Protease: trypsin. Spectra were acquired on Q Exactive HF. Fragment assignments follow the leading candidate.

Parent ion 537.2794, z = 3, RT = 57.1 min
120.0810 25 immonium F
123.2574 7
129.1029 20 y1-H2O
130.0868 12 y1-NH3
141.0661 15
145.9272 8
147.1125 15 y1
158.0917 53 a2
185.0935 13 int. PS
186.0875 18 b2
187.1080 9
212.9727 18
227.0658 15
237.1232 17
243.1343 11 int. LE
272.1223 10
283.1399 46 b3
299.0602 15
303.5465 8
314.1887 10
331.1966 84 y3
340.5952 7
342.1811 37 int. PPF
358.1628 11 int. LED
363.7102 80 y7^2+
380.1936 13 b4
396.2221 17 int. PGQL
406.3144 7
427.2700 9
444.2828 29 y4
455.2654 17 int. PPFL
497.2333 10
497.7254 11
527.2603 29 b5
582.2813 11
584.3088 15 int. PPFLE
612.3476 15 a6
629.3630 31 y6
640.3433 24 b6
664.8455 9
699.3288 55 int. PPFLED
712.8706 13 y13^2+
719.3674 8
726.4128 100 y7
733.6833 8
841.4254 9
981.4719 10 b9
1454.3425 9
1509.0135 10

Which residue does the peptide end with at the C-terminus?
K, lysine.

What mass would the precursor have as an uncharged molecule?
The m/z less the proton mass (1.00728), all multiplied by 3, is 1608.816 Da.

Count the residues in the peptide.
15 residues long.

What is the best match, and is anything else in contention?
1) NAPPFLEDPGQLPSK, 0.99

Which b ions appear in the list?
b2, b3, b4, b5, b6 and b9.

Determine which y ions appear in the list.
y1, y3, y4, y6, y7 and y13.

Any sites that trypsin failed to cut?
No missed cleavages.

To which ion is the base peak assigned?
The ion y7 gives the peak at m/z 726.4128; it corresponds to the last 7 residues (PGQLPSK), charge 1+.